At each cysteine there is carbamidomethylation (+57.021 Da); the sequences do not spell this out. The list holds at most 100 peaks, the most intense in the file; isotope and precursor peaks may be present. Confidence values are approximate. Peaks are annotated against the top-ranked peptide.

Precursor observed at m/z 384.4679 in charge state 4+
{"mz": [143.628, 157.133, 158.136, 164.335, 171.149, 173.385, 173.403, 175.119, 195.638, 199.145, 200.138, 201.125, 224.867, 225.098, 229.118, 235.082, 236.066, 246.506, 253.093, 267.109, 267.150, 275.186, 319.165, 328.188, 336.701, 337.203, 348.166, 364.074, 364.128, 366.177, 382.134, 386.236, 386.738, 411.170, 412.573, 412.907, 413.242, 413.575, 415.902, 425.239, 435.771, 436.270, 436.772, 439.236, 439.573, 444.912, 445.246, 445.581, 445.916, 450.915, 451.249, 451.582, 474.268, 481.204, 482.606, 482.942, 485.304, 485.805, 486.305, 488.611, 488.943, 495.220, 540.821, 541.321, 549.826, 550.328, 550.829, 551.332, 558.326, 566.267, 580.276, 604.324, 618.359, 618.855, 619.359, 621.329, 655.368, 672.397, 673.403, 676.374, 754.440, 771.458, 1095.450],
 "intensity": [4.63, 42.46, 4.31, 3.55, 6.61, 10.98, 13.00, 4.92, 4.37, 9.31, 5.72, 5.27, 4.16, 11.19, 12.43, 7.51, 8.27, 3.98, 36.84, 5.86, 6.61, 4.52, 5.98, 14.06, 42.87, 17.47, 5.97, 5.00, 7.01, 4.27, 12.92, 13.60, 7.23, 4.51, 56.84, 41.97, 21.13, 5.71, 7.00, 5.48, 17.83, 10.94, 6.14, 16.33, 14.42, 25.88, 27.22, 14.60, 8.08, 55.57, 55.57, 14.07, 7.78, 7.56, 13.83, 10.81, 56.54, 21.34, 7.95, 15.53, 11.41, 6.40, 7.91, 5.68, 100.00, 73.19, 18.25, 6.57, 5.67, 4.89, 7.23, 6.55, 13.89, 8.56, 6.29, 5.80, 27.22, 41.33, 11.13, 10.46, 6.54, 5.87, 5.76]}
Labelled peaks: y(1) = 175.119, y(5) = 672.397, y(5)++ = 336.701, y(6) = 771.458, y(6)++ = 386.236, y(7)++ = 435.771, y(8)++ = 485.304, y(9)++ = 549.826, y(10)++ = 618.359, y(10)+++ = 412.573, y(11)+++ = 450.915, y(12)+++ = 488.611, y(5)-NH3 = 655.368, y(5)-NH3++ = 328.188, y(6)-NH3 = 754.440, y(9)-H2O++ = 540.821, a(2) = 157.133, int(VV-CO) = 171.149, int(VV) = 199.145, int(ID-CO) = 201.125, int(DH-CO) = 225.098, int(ID) = 229.118, int(DH) = 253.093, int(HE) = 267.109, int(DHE-H2O) = 364.128, int(IDH) = 366.177, int(DHE) = 382.134, int(DHEV) = 481.204, int(IDHE) = 495.220, a(2) iso1 = 158.136, y(5)++ iso1 = 337.203, y(6)++ iso1 = 386.738, y(10)+++ iso1 = 412.907, y(10)+++ iso2 = 413.242, y(10)+++ iso3 = 413.575, y(7)++ iso1 = 436.270, y(7)++ iso2 = 436.772, y(11)+++ iso1 = 451.249, y(11)+++ iso2 = 451.582, y(8)++ iso1 = 485.805, y(8)++ iso2 = 486.305, y(12)+++ iso1 = 488.943, y(9)-H2O++ iso1 = 541.321, y(9)++ iso1 = 550.328, y(9)++ iso2 = 550.829, y(9)++ iso3 = 551.332, y(10)++ iso1 = 618.855, y(10)++ iso2 = 619.359, y(5) iso1 = 673.403
Peptide call: AIDHEVVVPFRPR, probability 99%
Chemical formula: C70H111N21O18
Theoretical neutral mass: 1533.8416 Da
Bonds covered: 9 of 12
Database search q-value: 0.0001
From protein: Transcription-repair-coupling factor (mfd, A0A0D8FXS6)
Protein positions: 1095-1107
Neutral mass: 1533.842 Da

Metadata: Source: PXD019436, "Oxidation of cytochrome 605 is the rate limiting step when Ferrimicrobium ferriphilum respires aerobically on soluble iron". The analysed material came from Ferrimicrobium acidiphilum DSM 19497. The peptides come from proteins digested with trypsin. Instrument: Orbitrap Fusion, HCD.